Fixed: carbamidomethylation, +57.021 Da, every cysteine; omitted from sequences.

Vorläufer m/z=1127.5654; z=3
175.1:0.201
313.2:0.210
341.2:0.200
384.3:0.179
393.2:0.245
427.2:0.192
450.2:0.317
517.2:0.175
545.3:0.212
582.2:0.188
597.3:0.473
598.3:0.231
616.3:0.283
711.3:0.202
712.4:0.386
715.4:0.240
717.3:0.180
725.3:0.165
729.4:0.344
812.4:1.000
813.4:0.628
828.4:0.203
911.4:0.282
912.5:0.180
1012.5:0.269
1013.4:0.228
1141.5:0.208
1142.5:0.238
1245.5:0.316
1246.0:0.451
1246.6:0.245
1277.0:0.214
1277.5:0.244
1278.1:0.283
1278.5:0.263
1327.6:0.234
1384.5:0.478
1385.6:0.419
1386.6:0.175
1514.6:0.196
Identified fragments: 175.1: y1 | 313.2: a4 | 341.2: b4 | 384.3: a5 | 450.2: y3 | 582.2: b7 | 597.3: y4 | 598.3: y4 isotope | 711.3: b8-H2O | 725.3: y5 | 729.4: b8 | 812.4: y6 | 813.4: y6 isotope | 828.4: b9 | 911.4: y7 | 912.5: y7 isotope | 1012.5: y8 | 1141.5: y9 | 1277.5: y23²⁺ | 1327.6: y11 | 1384.5: y12 | 1385.6: y12 isotope
Peptide candidates:
#1 ALVGALGFVPPVVGM[Oxidation]DLSQEGGEETVSQFFQR 0.90
PTMs: oxidation on M15; Calculated monoisotopic mass: 3379.6758 Da; Matched intensity: 60%; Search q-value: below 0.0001; Protein: Coproporphyrinogen III oxidase (Tery_2218, Q112X7); Position in protein: 124-155; Order not fixed by the main ion series: A1-G4, A5-G7, P10-E20, G22-E23, F30-Q31

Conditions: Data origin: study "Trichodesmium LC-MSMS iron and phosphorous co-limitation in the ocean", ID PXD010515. Sampled organism(s): Trichodesmium erythraeum IMS101. Recorded for this sample: strain: IMS101. Protein digestion was performed with trypsin. Acquired on Orbitrap Fusion. Low-resolution MS/MS; allow 0.5 m/z on fragment masses.